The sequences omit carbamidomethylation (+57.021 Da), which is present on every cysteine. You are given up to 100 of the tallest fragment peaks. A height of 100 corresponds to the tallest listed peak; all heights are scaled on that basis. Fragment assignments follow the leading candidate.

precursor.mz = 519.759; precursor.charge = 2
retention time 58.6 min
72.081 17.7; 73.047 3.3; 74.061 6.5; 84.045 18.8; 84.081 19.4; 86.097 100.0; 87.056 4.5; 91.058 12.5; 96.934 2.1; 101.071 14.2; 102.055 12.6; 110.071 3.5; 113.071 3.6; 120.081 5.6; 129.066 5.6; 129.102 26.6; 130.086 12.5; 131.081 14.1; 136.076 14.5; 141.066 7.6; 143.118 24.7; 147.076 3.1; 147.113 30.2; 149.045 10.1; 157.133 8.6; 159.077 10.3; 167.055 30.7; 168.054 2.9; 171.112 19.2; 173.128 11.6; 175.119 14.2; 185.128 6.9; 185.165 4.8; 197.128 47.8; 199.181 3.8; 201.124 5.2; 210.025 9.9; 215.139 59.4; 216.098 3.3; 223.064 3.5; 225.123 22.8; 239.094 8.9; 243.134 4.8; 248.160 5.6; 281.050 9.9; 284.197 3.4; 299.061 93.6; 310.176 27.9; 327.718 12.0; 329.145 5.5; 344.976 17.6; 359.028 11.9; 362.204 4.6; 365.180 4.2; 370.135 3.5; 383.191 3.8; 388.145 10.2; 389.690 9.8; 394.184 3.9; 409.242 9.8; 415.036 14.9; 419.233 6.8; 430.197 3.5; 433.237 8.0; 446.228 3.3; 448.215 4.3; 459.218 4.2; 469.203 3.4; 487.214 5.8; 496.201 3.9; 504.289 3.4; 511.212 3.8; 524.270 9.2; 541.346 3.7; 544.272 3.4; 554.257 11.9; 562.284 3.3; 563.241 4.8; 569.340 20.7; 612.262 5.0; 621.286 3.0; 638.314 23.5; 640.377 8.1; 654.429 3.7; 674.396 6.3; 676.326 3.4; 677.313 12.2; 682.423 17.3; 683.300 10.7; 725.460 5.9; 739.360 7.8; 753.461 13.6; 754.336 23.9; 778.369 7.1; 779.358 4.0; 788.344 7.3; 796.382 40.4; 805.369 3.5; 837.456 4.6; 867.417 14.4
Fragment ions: 72.081 [immonium V]; 74.061 [immonium T]; 84.045 [immonium E-H2O]; 84.081 [immonium K-NH3]; 86.097 [immonium L/I]; 87.056 [immonium N]; 102.055 [a1]; 129.102 [y1-H2O]; 130.086 [y1-NH3]; 136.076 [immonium Y]; 147.113 [y1]; 215.139 [a2]; 225.123 [b2-H2O]; 243.134 [b2]; 310.176 [y2]; 329.145 [internal NDV]; 383.191 [b4-H2O]; 388.145 [internal GTND]; 389.690 [y7-H2O++]; 409.242 [y3]; 446.228 [y8-H2O++]; 524.270 [y4]; 612.262 [b6-H2O]; 621.286 [y5-NH3]; 638.314 [y5]; 739.360 [y6]; 778.369 [y7-H2O]; 779.358 [y7-NH3]; 796.382 [y7]
Rank 1: ELGTNDVYK [99%]
PTMs: none; Calculated monoisotopic mass: 1037.5029 Da; Bond coverage: 7 of 8; Precursor neutral mass: 1037.503 Da; Residues the ladder does not order: E1-L2
Probably mixed in: LIRGELAQDEANTK [z=3] - 248.160 [y2]; 362.204 [y3]; 433.237 [y4]; 562.284 [y5]; 569.340 [b5]; 677.313 [y6]; 682.423 [b6]; 753.461 [b7]; 805.369 [y7]

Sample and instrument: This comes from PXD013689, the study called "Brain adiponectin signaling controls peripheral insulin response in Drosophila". The origin of the sample is Drosophila melanogaster. Sample conditions: material: whole larvae lysate; extract: anti-Myc immunoprecipitation. Digestion of the proteins employed trypsin. Instrument | Q Exactive.